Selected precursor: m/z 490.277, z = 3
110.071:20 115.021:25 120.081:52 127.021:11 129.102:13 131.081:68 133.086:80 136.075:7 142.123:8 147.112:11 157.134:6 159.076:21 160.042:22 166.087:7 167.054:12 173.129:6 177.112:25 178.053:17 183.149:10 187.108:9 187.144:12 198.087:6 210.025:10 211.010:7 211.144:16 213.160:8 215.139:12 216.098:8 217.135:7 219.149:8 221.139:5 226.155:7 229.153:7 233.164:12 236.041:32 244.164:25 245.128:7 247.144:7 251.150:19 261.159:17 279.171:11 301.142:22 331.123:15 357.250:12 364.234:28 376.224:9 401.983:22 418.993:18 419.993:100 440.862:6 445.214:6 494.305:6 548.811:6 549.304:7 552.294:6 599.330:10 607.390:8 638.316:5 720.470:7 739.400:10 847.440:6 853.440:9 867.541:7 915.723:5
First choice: SAITNDFLLHLPK (prob. 99%)
Elemental formula: C68H109N17O19; Theoretical neutral mass: 1467.8086 Da; Share of listed intensity explained: 31%; Protein: Dynein axonemal heavy chain 3 (Dnah3, Q8BW94); Location: 2048-2060; Organism: Mus musculus; Residues whose order the peaks leave open: S1-A2, N5-D6
Annotation: 147.11 y1 +K, 244.16 y2 +P, 357.25 y3 +L, 494.31 y4 +H, 607.39 y5 +L, 720.47 y6 +L, 867.54 y7 +F, 548.81 y9++ +ND, 599.33 y10++ +T, 159.08 b2 +SA, 129.10 y1-H2O, 226.16 y2-H2O, 131.08 a2, 331.12 internal-TND, 364.23 internal-LLH, 110.07 immonium H, 120.08 immonium F

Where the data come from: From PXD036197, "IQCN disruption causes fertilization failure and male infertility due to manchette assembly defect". The biological source of the sample is Mus musculus. Sample details: strain: C57BL/6J; material: testis; time: 8 weeks of age; extract: calmodulin immunoprecipitation eluate. The enzyme used for digestion was trypsin. The instrument was Q Exactive HF. Charge deconvolution was applied to those fragments whose charge was readable.